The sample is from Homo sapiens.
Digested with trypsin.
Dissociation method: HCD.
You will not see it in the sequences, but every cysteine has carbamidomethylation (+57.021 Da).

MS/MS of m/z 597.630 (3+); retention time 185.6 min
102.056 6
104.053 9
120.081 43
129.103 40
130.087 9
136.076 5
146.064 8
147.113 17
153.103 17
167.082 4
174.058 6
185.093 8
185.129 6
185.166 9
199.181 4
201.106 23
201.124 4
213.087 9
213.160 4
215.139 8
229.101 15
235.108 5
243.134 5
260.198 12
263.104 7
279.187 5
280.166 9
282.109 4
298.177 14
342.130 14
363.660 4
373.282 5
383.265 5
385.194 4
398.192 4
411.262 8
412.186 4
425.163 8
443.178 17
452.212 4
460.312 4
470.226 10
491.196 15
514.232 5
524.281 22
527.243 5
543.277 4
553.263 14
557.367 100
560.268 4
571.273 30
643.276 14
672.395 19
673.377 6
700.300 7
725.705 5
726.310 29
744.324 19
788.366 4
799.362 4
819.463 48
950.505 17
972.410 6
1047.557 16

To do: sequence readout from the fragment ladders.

The neutral mass of the precursor (m/z 597.630, 3+) is 1789.868 Da.

Reading the y ions from the C-terminus, with water plus a proton (19.018) as the start:
y1 147.113: +128.095 = K
y2 260.198: +113.085 = L/I
y3 373.282: +113.084 = L/I
y4 460.312: +87.030 = S
y5 557.367: +97.055 = P
y6 672.395: +115.028 = D
y7 819.463: +147.068 = F
y8 950.505: +131.042 = M
y9 1047.557: +97.052 = P
Delta (MH+ - last y): 743.32 = a gap of unknown composition

Here is the b series, read from the N-terminus and starting from a proton (1.007):
b1 174.058: +173.051 = M with the terminal +42.01
b? 514.232: +340.174 = a gap of unknown composition
b? 643.276: +129.044 = E
b? 744.324: +101.048 = T
b? 972.410: +228.086 = maybe M + P, or N + N; order not shown

Together the steps give (+42.01)-M{340.174}ETPMFDPSLLK, with each open stretch written as its mass. Read L as L or I.

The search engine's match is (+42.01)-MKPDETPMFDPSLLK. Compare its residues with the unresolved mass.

KPD weighs 340.175, for the gap of 340.174.
Calculated mass 1789.863 Da; observed 1789.868 Da.

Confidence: 99%
Ions assigned:
Imm-E: 102.056
Imm-M: 104.053
Imm-F: 120.081
y1-18: 129.103
y1-17: 130.087
a1: 146.064
y1: 147.113
internal PS-18: 167.082
b1: 174.058
internal PS: 185.093
internal PM-28: 201.106
internal SL: 201.124
internal PD: 213.087
internal PM: 229.101
internal FD-28: 235.108
y2: 260.198
internal FD: 263.104
y5^2: 279.187
internal PSL-18: 280.166
internal PSL: 298.177
internal PDE: 342.130
b6-18^2: 363.660
y3: 373.282
internal PSLL: 411.262
b7-18^2: 412.186
internal PDET: 443.178
y4: 460.312
internal KPDE: 470.226
internal PMFD: 491.196
b4: 514.232
y9^2: 524.281
y5: 557.367
b5: 643.276
y6: 672.395
b6-18: 726.310
b6: 744.324
y7: 819.463
y8: 950.505
b8: 972.410
y9: 1047.557